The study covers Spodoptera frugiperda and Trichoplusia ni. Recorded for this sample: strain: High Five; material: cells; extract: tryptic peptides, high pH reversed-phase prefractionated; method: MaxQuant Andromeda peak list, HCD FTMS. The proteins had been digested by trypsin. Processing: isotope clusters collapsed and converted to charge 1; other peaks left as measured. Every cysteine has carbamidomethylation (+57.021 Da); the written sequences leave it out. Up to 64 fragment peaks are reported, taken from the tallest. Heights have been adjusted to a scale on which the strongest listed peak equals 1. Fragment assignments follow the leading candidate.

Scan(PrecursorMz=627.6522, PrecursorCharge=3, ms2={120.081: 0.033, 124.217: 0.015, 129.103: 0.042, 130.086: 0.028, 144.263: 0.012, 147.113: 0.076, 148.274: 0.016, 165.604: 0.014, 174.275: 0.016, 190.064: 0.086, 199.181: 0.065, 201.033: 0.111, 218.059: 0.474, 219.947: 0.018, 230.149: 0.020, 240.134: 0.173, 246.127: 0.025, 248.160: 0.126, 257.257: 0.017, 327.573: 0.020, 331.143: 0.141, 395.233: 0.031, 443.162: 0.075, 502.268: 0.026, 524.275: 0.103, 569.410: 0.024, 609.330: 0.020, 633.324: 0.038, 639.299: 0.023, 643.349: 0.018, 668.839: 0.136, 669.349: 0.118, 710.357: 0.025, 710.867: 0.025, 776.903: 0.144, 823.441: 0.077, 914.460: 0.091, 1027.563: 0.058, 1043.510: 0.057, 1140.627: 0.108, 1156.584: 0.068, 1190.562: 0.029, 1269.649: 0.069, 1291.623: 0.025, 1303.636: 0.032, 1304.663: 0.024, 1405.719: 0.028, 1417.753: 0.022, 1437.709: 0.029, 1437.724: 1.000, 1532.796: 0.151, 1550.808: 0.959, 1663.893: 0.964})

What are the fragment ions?
147.113 y1 +K; 248.160 y2 +T; 395.233 y3 +F; 524.275 y4 +E; 639.299 y5 +D; 633.324 y10²⁺; 668.839 y11²⁺ +A; 1437.724 y12 +T; 1550.808 y13 +L; 1663.893 y14 +L; 218.059 b2 +GC; 331.143 b3 +L; 129.103 y1-H2O; 130.086 y1-NH3; 230.149 y2-H2O; 710.357 y12-H2O²⁺; 1532.796 y13-H2O; 823.441 y14-H2O²⁺; 190.064 a2; 120.081 immonium F

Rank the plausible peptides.
GCLLTALERLDDEFTK - 0.99

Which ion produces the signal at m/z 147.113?
The signal at m/z 147.113 is annotated y1: the last residue (K), charge 1+.

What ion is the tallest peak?
That's y12 at m/z 1437.724, in other words the last 12 residues (TALERLDDEFTK), charge 1+.

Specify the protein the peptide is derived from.
Eukaryotic translation initiation factor 3 subunit C (LOC118274724, A0A2H1V5U3, Spodoptera frugiperda), residues 420 to 435 (other genes whose proteins hold it: 1).